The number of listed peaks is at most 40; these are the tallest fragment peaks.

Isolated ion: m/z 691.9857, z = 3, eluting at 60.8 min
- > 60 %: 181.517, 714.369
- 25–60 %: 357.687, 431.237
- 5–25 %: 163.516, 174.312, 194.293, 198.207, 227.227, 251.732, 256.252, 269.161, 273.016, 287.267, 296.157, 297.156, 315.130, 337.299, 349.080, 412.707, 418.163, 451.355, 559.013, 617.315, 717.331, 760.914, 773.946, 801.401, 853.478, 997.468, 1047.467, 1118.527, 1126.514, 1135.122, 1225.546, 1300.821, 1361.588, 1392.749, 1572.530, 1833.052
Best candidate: AGPAPAAGADAFEM(+15.99)SPWGAAGR
ID confidence: fairly high
PTMs: oxidation on M14
Calculated mass: 2072.9374 Da
Cleavages seen: 7 of 21
Protein match: Uncharacterized protein (CHLRE_09g395769v5, A0A2K3DEL0)
What each peak is:
714.369,y7
431.237,y5
357.687,y7++
801.401,y8
1126.514,b13
997.468,b12
297.156,b4
617.315,y6
269.161,a4
315.130,internal-AGAD

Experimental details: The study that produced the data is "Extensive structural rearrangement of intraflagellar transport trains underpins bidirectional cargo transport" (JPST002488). Sample source (organism): Chlamydomonas reinhardtii. The sample: strain: CC-4422 (dhc1b-3, mt+); genotype: dhc1b-3 temperature-sensitive dynein-2 heavy chain mutant; material: cilia; treatment: 34 °C for 10 hours, in situ DSSO cross-linking; medium: Tris-acetate-phosphate (TAP); extract: DSSO cross-linked peptides, size exclusion chromatography fraction; fraction: SEC C4. Peptides were generated by digestion with trypsin. The data come from Orbitrap Eclipse.